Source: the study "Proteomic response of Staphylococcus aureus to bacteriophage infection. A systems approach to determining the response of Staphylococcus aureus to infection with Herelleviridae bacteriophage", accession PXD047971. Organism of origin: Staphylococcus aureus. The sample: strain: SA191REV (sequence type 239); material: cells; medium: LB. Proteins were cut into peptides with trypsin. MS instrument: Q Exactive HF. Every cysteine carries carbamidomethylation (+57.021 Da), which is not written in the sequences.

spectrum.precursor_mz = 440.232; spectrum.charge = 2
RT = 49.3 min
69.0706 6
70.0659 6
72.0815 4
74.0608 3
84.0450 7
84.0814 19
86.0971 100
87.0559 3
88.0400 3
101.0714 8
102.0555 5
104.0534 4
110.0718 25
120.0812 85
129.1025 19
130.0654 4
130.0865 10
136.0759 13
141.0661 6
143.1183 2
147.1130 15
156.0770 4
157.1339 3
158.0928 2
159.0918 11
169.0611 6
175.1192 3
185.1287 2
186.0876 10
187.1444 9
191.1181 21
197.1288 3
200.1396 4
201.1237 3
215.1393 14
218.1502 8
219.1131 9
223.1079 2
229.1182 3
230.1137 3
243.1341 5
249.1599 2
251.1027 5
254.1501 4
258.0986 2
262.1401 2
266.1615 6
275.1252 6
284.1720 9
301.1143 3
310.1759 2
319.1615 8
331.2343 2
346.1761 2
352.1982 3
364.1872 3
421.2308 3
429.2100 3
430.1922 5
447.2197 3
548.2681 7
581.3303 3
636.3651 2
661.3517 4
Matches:
1. FALTQGDK | 0.99
Formula: C39H62N10O13; Observed mass: 878.449 Da
Annotation:
69.0706 6 [none]
70.0659 6 [none]
72.0815 4 [none]
74.0608 3 [imm T]
84.0450 7 [imm Q-NH3]
84.0814 19 [imm K-NH3]
86.0971 100 [imm L/I]
87.0559 3 [none]
88.0400 3 [imm D]
101.0714 8 [imm Q]
102.0555 5 [none]
104.0534 4 [none]
110.0718 25 [none]
120.0812 85 [imm F]
129.1025 19 [y1-H2O]
130.0654 4 [none]
130.0865 10 [y1-NH3]
136.0759 13 [none]
141.0661 6 [none]
143.1183 2 [none]
147.1130 15 [y1]
156.0770 4 [none]
157.1339 3 [int. AL-CO]
158.0928 2 [int. QG-CO]
159.0918 11 [none]
169.0611 6 [none]
175.1192 3 [none]
185.1287 2 [int. AL]
186.0876 10 [int. QG]
187.1444 9 [int. LT-CO]
191.1181 21 [a2]
197.1288 3 [int. LT-H2O]
200.1396 4 [none]
201.1237 3 [none]
215.1393 14 [int. LT]
218.1502 8 [none]
219.1131 9 [b2]
223.1079 2 [none]
229.1182 3 [none]
230.1137 3 [int. TQ]
243.1341 5 [none]
249.1599 2 [none]
251.1027 5 [none]
254.1501 4 [none]
258.0986 2 [none]
262.1401 2 [y2]
266.1615 6 [none]
275.1252 6 [none]
284.1720 9 [none]
301.1143 3 [int. QGD]
310.1759 2 [none]
319.1615 8 [y3]
331.2343 2 [none]
346.1761 2 [none]
352.1982 3 [none]
364.1872 3 [none]
421.2308 3 [none]
429.2100 3 [y4-H2O]
430.1922 5 [y4-NH3]
447.2197 3 [y4]
548.2681 7 [y5]
581.3303 3 [none]
636.3651 2 [none]
661.3517 4 [y6]